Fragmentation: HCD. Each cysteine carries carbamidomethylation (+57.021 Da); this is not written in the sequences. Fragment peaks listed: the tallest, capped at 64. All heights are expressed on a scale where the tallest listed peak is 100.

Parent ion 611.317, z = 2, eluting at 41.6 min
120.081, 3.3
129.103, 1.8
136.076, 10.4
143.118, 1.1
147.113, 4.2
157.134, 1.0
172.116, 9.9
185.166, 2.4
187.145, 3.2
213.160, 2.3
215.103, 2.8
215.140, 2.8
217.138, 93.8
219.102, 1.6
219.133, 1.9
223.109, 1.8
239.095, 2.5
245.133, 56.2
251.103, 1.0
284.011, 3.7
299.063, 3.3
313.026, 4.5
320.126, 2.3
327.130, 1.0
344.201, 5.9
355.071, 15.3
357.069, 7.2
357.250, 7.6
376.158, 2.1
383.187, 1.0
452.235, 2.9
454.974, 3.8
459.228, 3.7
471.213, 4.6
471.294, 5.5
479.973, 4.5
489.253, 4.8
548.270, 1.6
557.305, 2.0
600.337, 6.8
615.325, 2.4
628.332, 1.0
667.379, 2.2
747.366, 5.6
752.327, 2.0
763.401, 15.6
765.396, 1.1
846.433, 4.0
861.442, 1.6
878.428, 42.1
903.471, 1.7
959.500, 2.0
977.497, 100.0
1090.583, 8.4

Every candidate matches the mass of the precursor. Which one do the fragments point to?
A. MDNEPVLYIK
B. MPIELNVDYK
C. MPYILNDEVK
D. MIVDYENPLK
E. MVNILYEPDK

Answer: D (MIVDYENPLK). The b and y ion matches total 2 for A, 2 for B, 2 for C, 12 for D and 2 for E.

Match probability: 99%
Fragment matches: 129.103 [y1-H2O]; 136.076 [imm(Y)]; 147.113 [y1]; 185.166 [int IV-CO]; 213.160 [int IV]; 215.103 [int VD]; 217.138 [a2]; 245.133 [b2]; 344.201 [b3]; 357.250 [y3]; 459.228 [b4]; 471.294 [y4]; 489.253 [y8(2+)]; 600.337 [y5]; 763.401 [y6]; 878.428 [y7]; 977.497 [y8]; 1090.583 [y9]